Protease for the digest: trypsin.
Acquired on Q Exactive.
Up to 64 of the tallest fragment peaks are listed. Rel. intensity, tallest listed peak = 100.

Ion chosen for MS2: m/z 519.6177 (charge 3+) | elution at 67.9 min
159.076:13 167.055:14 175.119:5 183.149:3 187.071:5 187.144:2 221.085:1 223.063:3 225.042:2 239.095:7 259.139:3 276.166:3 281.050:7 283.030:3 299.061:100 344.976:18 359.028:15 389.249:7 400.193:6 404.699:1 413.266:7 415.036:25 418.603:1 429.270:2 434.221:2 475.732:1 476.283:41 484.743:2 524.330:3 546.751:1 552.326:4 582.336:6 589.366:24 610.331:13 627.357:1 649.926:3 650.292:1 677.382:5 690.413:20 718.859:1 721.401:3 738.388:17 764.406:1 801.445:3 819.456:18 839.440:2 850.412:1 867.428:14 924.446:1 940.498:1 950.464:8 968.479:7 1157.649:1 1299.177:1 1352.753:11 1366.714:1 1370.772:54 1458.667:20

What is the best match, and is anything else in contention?
DAGRPLQETLSLTR
Conf.: 99%
Lower-ranked matches: nothing close

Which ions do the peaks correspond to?
- y12, 1370.772
- y4, 476.283
- y5, 589.366
- y6, 690.413
- y7, 819.456
- b7, 738.388
- b8, 867.428
- b6, 610.331
- a2, 159.076
- y12-18, 1352.753
- b9-18, 950.464
- y3, 389.249
- b9, 968.479
- b4, 400.193
- a6, 582.336
- y1, 175.119
- b2, 187.071
- y12-17^2, 677.382
- y7-18, 801.445
- y2-17, 259.139
- y2, 276.166
- b8^2, 434.221
- a8, 839.440
- b9^2, 484.743
- y10, 1157.649
- b9-18^2, 475.732
- b8-17, 850.412

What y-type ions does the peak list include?
y1, y2, y3, y4, y5, y6, y7, y10 and y12.

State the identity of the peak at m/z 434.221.
m/z 434.221: b8^2, the first 8 residues (DAGRPLQE), charge 2+.

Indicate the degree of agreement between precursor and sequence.
Using the theoretical m/z of 519.6179, one obtains an error of -0.4 ppm.